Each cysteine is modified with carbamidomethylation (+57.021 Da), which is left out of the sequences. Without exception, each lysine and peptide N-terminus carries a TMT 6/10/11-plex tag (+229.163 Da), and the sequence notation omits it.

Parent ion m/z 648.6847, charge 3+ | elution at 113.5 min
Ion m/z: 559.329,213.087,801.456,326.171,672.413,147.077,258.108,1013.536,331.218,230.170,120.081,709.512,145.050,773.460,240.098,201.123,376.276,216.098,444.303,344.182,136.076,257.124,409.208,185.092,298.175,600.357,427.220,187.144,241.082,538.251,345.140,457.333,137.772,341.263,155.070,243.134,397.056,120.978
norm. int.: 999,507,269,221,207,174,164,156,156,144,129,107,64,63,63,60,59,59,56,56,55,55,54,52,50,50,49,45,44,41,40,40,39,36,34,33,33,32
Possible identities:
1) TIDIEPDIETLLSQQ [99%]
Mods: only the fixed ones; Calculated monoisotopic mass: 1943.0302 Da; Mass error: +1.1 ppm; Intensity explained: 77%; Bonds covered: 7 of 14; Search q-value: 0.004; Source protein: Glutathione peroxidase 1 (Gpx1, P11352); Order not fixed by the main ion series: P6-D7, I8-Q14
Assignments:
  147.077 y1
  185.092 internal PD-CO
  201.123 internal LS
  213.087 internal PD
  216.098 internal SQ
  230.170 intact tag
  243.134 internal IE
  257.124 y2-H2O
  258.108 y2-NH3
  326.171 internal PDI
  331.218 b1
  344.182 internal IET
  345.140 y3-NH3
  444.303 b2
  559.329 b3
  672.413 b4
  773.460 a5
  801.456 b5
  1013.536 b7

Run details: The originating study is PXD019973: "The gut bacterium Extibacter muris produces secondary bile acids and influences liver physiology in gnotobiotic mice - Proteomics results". The sample originates from Mus musculus. Proteins were cut into peptides with trypsin. Instrument used: Q Exactive HF.